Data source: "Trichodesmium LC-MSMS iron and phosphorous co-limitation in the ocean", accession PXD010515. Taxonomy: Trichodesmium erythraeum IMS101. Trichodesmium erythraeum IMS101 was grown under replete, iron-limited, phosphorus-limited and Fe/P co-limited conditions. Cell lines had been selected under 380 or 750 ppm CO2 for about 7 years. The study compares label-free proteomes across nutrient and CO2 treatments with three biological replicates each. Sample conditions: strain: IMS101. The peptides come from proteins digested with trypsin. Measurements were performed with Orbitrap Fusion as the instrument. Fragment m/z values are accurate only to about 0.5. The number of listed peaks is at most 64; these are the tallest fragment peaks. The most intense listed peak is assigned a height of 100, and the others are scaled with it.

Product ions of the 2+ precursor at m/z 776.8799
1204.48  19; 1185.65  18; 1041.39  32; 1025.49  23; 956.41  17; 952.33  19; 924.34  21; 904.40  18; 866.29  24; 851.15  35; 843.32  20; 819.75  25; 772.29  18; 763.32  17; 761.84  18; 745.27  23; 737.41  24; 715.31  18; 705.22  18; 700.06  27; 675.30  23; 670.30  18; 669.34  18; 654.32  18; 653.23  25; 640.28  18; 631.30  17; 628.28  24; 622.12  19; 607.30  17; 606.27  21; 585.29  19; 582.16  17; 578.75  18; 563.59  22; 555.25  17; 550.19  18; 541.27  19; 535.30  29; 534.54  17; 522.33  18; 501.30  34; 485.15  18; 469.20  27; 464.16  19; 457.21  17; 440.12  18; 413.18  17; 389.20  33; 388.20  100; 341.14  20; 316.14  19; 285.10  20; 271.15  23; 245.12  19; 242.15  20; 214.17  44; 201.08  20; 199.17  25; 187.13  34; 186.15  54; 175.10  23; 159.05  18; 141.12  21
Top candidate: NVAGAVM[+15.9949]DMLFPGSK, tentative / NVAGAVMDM[+15.9949]LFPGSK, speculative
Positional isomers that this scan does not fully resolve.
Protein's organism: Trichodesmium erythraeum
Peak labels under the best match: 388.20 = y4+, 186.15 = a2+, 214.17 = b2+, 389.20 = y4+ 13C, 1041.39 = y9+, 535.30 = y5+, 606.27 = y11++, 285.10 = b3+, 670.30 = y13++, 631.30 = y6-NH3+ or a7+, 413.18 = b5+